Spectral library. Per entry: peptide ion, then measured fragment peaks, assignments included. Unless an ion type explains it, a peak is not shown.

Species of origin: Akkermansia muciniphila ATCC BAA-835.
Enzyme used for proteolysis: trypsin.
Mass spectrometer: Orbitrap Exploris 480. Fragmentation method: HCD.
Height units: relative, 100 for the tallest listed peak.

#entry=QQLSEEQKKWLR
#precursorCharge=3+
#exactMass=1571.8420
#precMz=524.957
101.0708 / 29 (a1)
175.1189 / 41 (y1)
240.0995 / 24 (b2-NH3)
474.2831 / 20 (y3)
494.2909 / 14 (y7^2)
518.9551 / 100 (prec-H2O^3)
658.8709 / 42 (y10^2)
Certainty: 99%